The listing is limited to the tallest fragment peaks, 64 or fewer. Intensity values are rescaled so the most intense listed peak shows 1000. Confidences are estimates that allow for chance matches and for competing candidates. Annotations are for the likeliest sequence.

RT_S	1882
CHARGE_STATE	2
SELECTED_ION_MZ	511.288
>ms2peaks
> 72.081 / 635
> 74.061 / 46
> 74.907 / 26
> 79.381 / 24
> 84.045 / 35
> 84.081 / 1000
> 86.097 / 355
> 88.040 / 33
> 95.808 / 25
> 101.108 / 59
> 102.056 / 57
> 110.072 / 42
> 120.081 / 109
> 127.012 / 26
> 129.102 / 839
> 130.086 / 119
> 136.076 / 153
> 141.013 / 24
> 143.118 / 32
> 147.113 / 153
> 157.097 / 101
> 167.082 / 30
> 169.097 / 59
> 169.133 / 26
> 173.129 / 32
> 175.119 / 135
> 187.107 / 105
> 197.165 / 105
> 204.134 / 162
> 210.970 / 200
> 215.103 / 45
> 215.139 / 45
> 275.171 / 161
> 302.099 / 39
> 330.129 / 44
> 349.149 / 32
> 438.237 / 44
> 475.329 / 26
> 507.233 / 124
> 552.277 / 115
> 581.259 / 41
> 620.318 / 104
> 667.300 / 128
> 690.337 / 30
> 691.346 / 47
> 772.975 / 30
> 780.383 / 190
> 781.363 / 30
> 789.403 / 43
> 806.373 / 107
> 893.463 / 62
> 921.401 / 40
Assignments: 147.11 (y1), 204.13 (y2), 275.17 (y3), 438.24 (y4), 552.28 (y6), 667.30 (y7), 780.38 (y8), 893.46 (y9), 129.10 (y1-H2O), 130.09 (y1-NH3), 187.11 (y2-NH3), 101.11 (a1), 349.15 (internal GGYA), 84.08 (immonium K-NH3), 86.10 (immonium L/I), 88.04 (immonium D), 136.08 (immonium Y)
ID: KLIDGGYAGK - 99%
PTMs: none
Molecular formula: C46H76N12O14
Share of listed intensity explained: 59%
Bonds covered: 8 of 9
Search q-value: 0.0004
Measured neutral mass: 1020.561 Da
Stretches of unproven order: none

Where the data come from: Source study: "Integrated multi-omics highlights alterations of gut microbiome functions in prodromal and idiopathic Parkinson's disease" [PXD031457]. Experimental condition: organism: human gut metagenome; material: feces. The digesting enzyme was trypsin. Acquisition instrument: Q Exactive HF.